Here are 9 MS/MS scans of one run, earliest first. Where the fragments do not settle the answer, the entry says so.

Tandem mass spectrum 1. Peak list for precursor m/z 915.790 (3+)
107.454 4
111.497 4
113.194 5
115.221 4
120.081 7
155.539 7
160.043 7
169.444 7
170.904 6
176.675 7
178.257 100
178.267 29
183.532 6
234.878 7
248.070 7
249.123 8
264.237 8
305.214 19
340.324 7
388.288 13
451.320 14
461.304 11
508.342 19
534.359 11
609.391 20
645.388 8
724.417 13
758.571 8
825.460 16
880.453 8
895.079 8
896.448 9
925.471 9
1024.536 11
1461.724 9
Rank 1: TK(+304.21)SC(+57.02)SGVEFSTSGSSNTDTGK(+304.21)
Posterior probability: 0.90
PTMs: a TMTpro tag on K2, carbamidomethylation on C4 and a TMTpro tag on K21 | Monoisotopic mass: 2744.3420 Da | Backbone bonds with an ion: 8 of 20 | Neutral mass: 2744.348 Da
Peak labels:
120.08: imm(F)
305.21: tag ion
451.32: y1
508.34: y2
534.36: b2
609.39: y3
724.42: y4
825.46: y5
925.47: b6
1024.54: b7

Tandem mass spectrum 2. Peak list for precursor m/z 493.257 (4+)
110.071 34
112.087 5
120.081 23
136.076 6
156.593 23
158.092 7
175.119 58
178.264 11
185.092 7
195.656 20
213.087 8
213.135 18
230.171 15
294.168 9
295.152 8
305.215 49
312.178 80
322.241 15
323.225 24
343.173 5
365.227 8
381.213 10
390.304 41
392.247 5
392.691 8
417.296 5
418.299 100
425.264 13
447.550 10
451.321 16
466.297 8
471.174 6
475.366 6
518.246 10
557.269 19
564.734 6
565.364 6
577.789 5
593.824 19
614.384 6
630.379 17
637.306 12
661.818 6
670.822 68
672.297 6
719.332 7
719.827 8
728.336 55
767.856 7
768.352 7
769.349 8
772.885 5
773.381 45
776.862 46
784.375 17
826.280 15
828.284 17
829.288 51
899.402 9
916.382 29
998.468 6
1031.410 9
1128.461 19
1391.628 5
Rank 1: (+304.21)-IPDGERVDFDD(-18.01)IHR
Posterior probability: 0.45
Runners-up: (+304.21)-IPDGERVDFD(-18.01)DIHR, 0.45
Same sequence; the site is what is uncertain.
Neutral mass: 1968.999 Da
Peak labels (best match):
110.07: imm(H)
112.09: imm(R-NH3)
120.08: imm(F)
156.59: y2++
158.09: y1-NH3
175.12: y1
185.09: int. PD-CO
213.09: int. PD
213.14: y3++
294.17: y2-H2O
295.15: y2-NH3
305.22: tag ion
312.18: y2
343.17: int. GER
390.30: a1
392.69: y6++
418.30: b1
425.26: y3
447.55: y11+++
518.25: y13+++
577.79: y9++
593.82: b8++
630.38: b3
637.31: y5
661.82: y11-H2O++
670.82: y11++
719.33: y12-H2O++
719.83: y12-NH3++
728.34: y12++
767.86: y13-H2O++
768.35: y13-NH3++
773.38: b11++
776.86: y13++
784.38: y6
899.40: y7
998.47: y8

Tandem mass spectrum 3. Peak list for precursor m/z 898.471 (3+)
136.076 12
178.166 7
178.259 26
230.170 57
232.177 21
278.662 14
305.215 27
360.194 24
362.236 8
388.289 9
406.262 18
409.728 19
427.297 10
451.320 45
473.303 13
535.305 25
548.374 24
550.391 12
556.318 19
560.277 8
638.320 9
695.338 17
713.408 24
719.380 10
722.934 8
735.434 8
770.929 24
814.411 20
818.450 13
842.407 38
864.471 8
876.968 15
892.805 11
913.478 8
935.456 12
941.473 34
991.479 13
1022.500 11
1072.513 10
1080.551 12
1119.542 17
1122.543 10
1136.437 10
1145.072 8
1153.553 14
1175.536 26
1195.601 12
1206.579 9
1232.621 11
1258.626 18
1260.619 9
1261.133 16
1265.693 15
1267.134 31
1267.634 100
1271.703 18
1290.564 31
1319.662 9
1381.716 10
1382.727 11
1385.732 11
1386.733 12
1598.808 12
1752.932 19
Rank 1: unassigned
Neutral mass: 2692.391 Da

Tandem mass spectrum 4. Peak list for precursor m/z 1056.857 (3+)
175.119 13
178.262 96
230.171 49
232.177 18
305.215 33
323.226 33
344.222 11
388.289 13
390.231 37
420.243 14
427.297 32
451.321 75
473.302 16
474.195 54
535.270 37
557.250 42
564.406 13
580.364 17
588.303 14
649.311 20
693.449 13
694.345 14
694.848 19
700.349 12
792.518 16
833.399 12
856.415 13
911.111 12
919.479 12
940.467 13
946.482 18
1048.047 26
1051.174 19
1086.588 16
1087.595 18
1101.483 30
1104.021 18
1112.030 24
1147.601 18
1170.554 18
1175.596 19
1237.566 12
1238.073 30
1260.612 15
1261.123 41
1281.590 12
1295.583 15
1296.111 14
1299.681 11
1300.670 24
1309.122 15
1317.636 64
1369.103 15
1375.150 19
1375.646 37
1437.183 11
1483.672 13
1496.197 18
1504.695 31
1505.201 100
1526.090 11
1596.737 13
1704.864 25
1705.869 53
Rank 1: (+304.21)-DDNPSLPPFERPEAEAMC(+57.02)TSFK(+304.21) with a sodium ion in place of a proton (+21.982 Da); the site is not settled
Posterior probability: 0.40
Neutral mass: 3167.549 Da
Peak labels:
305.22: tag ion
420.24: b1
451.32: y1
535.27: b2
649.31: b3
833.40: b5
946.48: b6
1051.17: prec-NH3+++
1112.03: b17++
1260.61: y19++
1261.12: y19++ M+1
1309.12: y20-NH3++
1317.64: y20++
1375.15: y21++
1375.65: y21++ M+1
1596.74: y11

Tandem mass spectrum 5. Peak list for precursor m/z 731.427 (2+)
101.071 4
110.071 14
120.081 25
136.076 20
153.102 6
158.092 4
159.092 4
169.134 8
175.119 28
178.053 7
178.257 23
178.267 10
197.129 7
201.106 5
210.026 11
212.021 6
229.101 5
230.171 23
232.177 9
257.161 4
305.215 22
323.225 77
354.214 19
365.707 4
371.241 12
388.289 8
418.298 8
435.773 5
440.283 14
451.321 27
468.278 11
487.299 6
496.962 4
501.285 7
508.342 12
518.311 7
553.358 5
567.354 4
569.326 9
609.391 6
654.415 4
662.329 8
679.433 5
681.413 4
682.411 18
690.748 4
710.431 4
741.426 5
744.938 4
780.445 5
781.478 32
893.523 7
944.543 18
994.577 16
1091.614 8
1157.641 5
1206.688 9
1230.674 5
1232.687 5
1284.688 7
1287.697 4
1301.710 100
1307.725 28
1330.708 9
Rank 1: (+304.21)-YTIVYFPVR
Posterior probability: 0.99
PTMs: a TMTpro tag on the N-terminus | Monoisotopic mass: 1460.8352 Da | Backbone bonds with an ion: 7 of 8 | Neutral mass: 1460.839 Da
Peak labels:
120.08: imm(F)
136.08: imm(Y)
158.09: y1-NH3
175.12: y1
257.16: y2-NH3
305.22: tag ion
354.21: y3-NH3
371.24: y3
440.28: a1
468.28: b1
501.29: y4-NH3
518.31: y4
569.33: b2
654.42: a3
682.41: b3
780.45: y6
781.48: b4
893.52: y7
944.54: b5
994.58: y8
1091.61: b6

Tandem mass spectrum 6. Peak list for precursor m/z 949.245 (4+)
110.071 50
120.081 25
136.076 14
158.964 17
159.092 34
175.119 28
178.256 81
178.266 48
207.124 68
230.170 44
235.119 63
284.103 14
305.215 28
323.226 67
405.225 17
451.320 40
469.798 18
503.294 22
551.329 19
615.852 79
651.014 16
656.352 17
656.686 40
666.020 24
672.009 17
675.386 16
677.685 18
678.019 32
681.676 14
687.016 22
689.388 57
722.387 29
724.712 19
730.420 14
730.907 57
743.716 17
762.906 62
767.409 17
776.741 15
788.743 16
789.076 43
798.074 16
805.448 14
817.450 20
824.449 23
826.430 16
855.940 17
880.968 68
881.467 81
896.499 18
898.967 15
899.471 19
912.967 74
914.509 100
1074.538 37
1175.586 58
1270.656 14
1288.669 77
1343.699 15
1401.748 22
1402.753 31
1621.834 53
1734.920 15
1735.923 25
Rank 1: (+304.21)-SK(+304.21)NYEFM(+15.99)WNPHLGYILTC(+57.02)PSNLGTGLR at M+1
Posterior probability: 0.95
PTMs: a TMTpro tag on the N-terminus, a TMTpro tag on K2, oxidation on M7 and carbamidomethylation on C18 | Monoisotopic mass: 3791.9413 Da | Backbone bonds with an ion: 19 of 26 | Neutral mass: 3792.951 Da (M+1 peak)
Peak labels:
110.07: imm(H)
120.08: imm(F)
136.08: imm(Y)
159.09: imm(W)
175.12: y1
207.12: int. PH-CO
235.12: int. PH
305.22: tag ion
405.23: int. PHLG
469.80: b3++
503.29: y5
551.33: b4++
615.85: b5++
687.02: b11+++
689.39: b6++
724.71: b12+++
730.42: y7
743.72: b13+++
762.91: b7++
798.07: b14+++
817.45: y8
855.94: b8++
896.50: y9-H2O
912.97: b9++
914.51: y9
1074.54: y10
1175.59: y11
1270.66: y12-H2O
1288.67: y12
1401.75: y13
1402.75: y13 M+1
1621.83: y15
1734.92: y16
1735.92: y16 M+1

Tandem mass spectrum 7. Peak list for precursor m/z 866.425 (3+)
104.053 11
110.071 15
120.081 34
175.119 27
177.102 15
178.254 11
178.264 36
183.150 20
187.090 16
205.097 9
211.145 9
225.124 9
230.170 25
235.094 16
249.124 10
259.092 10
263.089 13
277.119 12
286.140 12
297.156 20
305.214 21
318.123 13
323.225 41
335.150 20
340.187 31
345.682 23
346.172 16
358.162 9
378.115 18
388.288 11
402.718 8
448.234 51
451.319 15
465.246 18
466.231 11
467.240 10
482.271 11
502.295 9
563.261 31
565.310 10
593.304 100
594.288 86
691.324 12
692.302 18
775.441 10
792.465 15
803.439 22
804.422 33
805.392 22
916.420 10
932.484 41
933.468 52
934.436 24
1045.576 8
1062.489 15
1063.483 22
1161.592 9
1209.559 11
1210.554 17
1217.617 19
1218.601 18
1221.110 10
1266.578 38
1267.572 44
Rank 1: (+304.21)-C(+57.02)QPLELDGLGFEELQ(+0.98)DLC(+57.02)R
Posterior probability: 0.95
PTMs: a TMTpro tag on the N-terminus, carbamidomethylation on C1, deamidation on Q15 and carbamidomethylation on C18 | Monoisotopic mass: 2596.2474 Da | Backbone bonds with an ion: 16 of 18 | Neutral mass: 2596.253 Da
Peak labels:
120.08: imm(F)
175.12: y1
177.10: int. GF-CO
183.15: int. PL-CO
205.10: int. GF
211.15: int. PL
249.12: int. FE-CO
259.09: int. EE
277.12: int. FE
286.14: int. LDG
305.21: tag ion
318.12: y2-NH3
335.15: y2
340.19: int. PLE
358.16: int. ELD
448.23: y3
465.25: b1
563.26: y4
565.31: a2
593.30: b2
692.30: y5
803.44: b4
805.39: y6
916.42: y7-H2O
932.48: b5
934.44: y7
1045.58: b6
1063.48: y8
1210.55: y9
1217.62: b8
1267.57: y10

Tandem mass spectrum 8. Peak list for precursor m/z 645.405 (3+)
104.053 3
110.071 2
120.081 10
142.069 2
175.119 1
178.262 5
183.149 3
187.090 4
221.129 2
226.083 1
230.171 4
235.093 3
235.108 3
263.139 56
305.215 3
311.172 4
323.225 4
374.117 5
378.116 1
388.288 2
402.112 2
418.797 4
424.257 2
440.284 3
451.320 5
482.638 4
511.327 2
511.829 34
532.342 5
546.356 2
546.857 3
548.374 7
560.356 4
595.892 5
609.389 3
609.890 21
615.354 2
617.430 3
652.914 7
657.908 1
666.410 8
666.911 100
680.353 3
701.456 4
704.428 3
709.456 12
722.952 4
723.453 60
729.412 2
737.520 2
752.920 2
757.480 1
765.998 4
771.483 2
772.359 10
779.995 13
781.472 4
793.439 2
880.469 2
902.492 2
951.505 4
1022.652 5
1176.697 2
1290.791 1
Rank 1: (+304.21)-K(+304.21)VGEPVNLLIPF
Posterior probability: 0.99
PTMs: a TMTpro tag on the N-terminus and a TMTpro tag on K1 | Monoisotopic mass: 1933.1898 Da | Backbone bonds with an ion: 9 of 11 | Neutral mass: 1933.193 Da
Peak labels:
120.08: imm(F)
263.14: y2
305.22: tag ion
311.17: int. PVN
418.80: b2++
424.26: int. PVNL
440.28: int. VNLL
511.83: b4++
560.36: b5++
609.89: b6++
657.91: b7-H2O++
666.91: b7++
723.45: b8++
737.52: b1
771.48: b9-NH3++
780.00: b9++
1022.65: b4

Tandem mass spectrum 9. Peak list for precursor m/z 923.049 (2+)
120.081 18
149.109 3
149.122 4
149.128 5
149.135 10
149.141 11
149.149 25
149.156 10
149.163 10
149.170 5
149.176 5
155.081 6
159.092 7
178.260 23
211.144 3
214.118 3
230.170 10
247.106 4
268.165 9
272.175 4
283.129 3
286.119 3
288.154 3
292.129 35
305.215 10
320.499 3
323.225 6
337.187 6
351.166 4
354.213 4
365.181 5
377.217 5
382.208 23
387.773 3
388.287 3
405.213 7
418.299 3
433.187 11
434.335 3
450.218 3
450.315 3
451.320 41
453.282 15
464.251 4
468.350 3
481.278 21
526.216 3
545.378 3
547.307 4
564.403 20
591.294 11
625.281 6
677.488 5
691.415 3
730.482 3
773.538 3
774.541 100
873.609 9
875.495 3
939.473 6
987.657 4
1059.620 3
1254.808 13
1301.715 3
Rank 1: SGFLWPGLNVPLIK(+304.21)
Posterior probability: 0.99
PTMs: a TMTpro tag on K14 | Monoisotopic mass: 1844.0885 Da | Backbone bonds with an ion: 9 of 13 | Neutral mass: 1844.083 Da
Peak labels:
120.08: imm(F)
155.08: int. PG
159.09: imm(W)
211.14: int. PL
214.12: int. NV
268.17: int. PGL
292.13: b3
305.22: tag ion
377.22: a4
382.21: int. PGLN
405.21: b4
451.32: y1
481.28: int. PGLNV
564.40: y2
591.29: b5
677.49: y3
774.54: y4
873.61: y5
987.66: y6
1254.81: y9

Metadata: Source species: Mus musculus. Sample conditions: material: heart. Digestion was done with trypsin. The instrument was Orbitrap Fusion Lumos, and the fragmentation method was HCD.